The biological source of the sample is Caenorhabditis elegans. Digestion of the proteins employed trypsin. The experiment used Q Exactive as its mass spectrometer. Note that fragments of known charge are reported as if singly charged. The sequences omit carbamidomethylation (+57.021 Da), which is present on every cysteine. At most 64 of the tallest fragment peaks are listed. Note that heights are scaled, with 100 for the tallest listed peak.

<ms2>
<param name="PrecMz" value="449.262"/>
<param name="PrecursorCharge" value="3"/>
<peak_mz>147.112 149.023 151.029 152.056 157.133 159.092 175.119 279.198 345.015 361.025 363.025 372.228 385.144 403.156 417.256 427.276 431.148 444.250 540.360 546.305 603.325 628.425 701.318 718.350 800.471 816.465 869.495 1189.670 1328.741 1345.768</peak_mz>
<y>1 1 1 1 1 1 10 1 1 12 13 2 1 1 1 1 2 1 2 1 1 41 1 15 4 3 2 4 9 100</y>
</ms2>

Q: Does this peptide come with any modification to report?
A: Yes, the peptide bears deamidation on N6.

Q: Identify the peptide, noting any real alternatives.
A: RLFEGN[+0.9840]ALLRR (confidence 99%)

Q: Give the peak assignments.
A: 175.119 -> y1 | 279.198 -> y4^2 | 372.228 -> y6^2 | 417.256 -> b3 | 427.276 -> y3-NH3 | 540.360 -> y4-NH3 | 546.305 -> b4 | 603.325 -> b5 | 628.425 -> y5 | 701.318 -> b6-NH3 | 718.350 -> b6 | 800.471 -> y7 | 1189.670 -> y10 | 1345.768 -> precursor

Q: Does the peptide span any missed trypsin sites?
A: The peptide has 2, after R1 and R10.

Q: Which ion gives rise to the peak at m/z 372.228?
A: m/z 372.228 is identified as y6^2, representing the last 6 residues (NALLRR), charge 2+.

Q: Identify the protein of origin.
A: Small ribosomal subunit protein uS4 (rps-9, Q20228), residues 69 to 79.